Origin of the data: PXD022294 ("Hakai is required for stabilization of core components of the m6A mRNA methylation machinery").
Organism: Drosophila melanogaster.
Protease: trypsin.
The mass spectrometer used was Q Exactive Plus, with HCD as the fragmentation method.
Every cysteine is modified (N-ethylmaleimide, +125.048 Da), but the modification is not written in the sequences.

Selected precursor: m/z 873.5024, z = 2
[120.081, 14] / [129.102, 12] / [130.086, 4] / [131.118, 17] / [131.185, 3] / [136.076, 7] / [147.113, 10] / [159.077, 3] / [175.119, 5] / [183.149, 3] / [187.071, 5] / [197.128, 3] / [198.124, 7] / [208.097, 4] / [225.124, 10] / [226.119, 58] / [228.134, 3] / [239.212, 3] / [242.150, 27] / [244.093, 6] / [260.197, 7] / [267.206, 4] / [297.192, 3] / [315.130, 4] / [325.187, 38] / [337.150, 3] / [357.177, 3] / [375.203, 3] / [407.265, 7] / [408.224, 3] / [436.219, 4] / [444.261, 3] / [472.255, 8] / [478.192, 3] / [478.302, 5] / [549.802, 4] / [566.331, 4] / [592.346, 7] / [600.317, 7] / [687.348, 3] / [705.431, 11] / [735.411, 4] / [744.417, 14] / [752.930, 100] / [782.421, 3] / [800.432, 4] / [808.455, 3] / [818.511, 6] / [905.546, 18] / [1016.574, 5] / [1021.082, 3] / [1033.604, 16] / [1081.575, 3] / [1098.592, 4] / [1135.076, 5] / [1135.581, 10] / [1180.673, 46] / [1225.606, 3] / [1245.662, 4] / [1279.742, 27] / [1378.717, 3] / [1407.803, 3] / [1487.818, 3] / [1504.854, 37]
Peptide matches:
1. LQPQVFQSIINAFIK (0.99)
Chemical formula: C83H132N20O21
Calculated mass: 1744.9876 Da
Share of listed intensity explained: 79%
Cleavages seen: 13 of 14
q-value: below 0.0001
Taxon: Drosophila melanogaster
Precursor neutral mass: 1744.990 Da
Fragment matches: 147.113 is y1+, 260.197 is y2+, 407.265 is y3+, 478.302 is y4+, 592.346 is y5+, 705.431 is y6+, 818.511 is y7+, 905.546 is y8+, 1033.604 is y9+, 1180.673 is y10+, 1279.742 is y11+, 1407.803 is y12+, 1504.854 is y13+, 752.930 is y13++, 242.150 is b2+, 566.331 is b5+, 129.102 is y1-H2O+, 130.086 is y1-NH3+, 1016.574 is y9-NH3+, 1487.818 is y13-NH3+, 744.417 is y13-NH3++, 225.124 is b2-NH3+, 198.124 is QP-CO internal, 226.119 is QP internal, 228.134 is QV internal, 325.187 is PQV internal, 375.203 is QVF internal, 472.255 is PQVF internal, 600.317 is PQVFQ internal, 687.348 is PQVFQS internal, 120.081 is Imm-F